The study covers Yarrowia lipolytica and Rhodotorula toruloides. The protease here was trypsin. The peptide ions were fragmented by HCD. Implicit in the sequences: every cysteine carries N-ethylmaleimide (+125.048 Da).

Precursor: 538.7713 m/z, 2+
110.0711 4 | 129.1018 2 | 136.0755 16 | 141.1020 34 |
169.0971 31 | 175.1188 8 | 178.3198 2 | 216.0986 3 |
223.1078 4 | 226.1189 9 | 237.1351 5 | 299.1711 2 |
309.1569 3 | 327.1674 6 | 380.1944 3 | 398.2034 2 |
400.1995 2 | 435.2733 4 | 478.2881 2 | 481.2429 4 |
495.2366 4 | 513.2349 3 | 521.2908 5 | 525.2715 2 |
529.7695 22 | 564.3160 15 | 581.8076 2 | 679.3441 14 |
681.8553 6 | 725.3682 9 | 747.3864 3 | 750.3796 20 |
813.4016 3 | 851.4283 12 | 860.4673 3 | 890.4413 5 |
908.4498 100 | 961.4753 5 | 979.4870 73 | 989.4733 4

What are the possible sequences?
{"PAGTADEFIR": "near certain, 99%"}

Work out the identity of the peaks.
{"y1": 175.1188, "y3": 435.2733, "y4": 564.3160, "y5": 679.3441, "y6": 750.3796, "y7": 851.4283, "y8": 908.4498, "y9": 979.4870, "b2": 169.0971, "b3": 226.1189, "b4": 327.1674, "b5": 398.2034, "b6": 513.2349, "y8-H2O": 890.4413, "y9-H2O": 961.4753, "y9-H2O++": 481.2429, "b4-H2O": 309.1569, "b5-H2O": 380.1944, "a2": 141.1020, "a4": 299.1711, "prec-H2O++": 529.7695}

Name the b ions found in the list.
b2, b3, b4, b5 and b6.

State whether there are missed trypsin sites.
There are none.

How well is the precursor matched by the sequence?
Referenced to the computed m/z of 538.7722, the error is -1.6 ppm.